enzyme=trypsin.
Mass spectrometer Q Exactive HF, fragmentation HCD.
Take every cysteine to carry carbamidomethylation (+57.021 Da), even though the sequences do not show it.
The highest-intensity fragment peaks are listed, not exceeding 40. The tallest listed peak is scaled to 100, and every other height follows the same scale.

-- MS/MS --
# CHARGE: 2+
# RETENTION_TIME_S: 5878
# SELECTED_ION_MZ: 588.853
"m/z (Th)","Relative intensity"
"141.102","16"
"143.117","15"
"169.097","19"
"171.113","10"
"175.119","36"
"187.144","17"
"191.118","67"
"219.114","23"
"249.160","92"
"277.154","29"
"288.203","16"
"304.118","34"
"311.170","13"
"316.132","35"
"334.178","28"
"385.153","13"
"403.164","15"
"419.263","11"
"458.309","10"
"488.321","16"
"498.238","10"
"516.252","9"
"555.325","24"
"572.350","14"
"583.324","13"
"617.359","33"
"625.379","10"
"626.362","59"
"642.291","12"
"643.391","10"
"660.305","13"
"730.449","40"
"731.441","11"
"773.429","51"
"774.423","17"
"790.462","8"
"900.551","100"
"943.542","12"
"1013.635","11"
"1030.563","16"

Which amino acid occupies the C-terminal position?
Arginine [R].

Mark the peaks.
[(175.12, "y1+"), (488.32, "y4+"), (617.36, "y5+"), (730.45, "y6+"), (900.55, "y8+"), (1013.64, "y9+"), (277.15, "b2+"), (334.18, "b3+"), (249.16, "a2+")]

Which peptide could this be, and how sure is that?
YLGLLEILSR (confidence 99%)

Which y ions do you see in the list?
y1, y4, y5, y6, y8 and y9.

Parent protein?
Solute carrier family 12 member 9 (SLC12A9, E1BLP2), residues 886 to 895.